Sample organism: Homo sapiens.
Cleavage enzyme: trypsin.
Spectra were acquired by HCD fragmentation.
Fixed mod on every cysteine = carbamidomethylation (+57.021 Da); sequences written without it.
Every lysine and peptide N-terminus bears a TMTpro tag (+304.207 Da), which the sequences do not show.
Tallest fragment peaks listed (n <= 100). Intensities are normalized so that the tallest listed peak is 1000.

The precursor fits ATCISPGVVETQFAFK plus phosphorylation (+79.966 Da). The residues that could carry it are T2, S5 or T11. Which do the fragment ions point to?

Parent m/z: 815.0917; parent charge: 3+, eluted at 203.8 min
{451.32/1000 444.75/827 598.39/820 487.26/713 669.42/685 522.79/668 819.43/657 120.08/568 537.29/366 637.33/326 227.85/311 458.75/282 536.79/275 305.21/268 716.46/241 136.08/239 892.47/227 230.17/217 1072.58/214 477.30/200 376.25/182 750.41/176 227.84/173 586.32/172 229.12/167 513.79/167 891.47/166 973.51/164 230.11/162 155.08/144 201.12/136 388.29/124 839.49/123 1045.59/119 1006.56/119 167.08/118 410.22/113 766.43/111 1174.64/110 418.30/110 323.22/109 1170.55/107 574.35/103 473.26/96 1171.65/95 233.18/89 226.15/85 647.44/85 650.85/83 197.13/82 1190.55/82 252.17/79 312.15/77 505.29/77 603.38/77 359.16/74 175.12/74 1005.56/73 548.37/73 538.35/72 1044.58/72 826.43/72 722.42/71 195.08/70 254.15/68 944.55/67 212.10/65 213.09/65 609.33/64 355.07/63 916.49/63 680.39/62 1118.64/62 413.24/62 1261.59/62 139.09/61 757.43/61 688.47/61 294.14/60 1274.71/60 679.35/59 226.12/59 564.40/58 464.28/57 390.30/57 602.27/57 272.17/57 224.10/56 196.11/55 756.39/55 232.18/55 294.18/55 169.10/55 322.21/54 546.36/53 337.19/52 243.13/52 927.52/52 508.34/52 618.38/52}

Fits S5, not T2: b(2) at 477.30, b(3) at 637.33 and b(4) at 750.41. ion(s): y(6) at 1045.59, b(8) at 1170.55 and y(7) at 1174.64 | fits: S5 | does not fit: T11. The answer is S5, corresponding to ATCIS(+79.97)PGVVETQFAFK.

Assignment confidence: high
Marked peaks: y(1) (451.32), y(2) (598.39), y(3) (669.42), b(5)-H3PO4 (819.43), imm(F) (120.08), b(3) (637.33), cleaved tag (305.21), b(8)-H3PO4 (1072.58), b(2) (477.30), b(1) (376.25), b(4) (750.41), b(7)-H3PO4 (973.51), y(6) (1045.59), y(7) (1174.64), b(8) (1170.55), b(9)-H3PO4 (1171.65), internal-ETQ (359.16), a(4) (722.42), internal-PGV (254.15), y(5) (944.55), a(3) (609.33), b(6)-H3PO4 (916.49), y(5)-NH3 (927.52)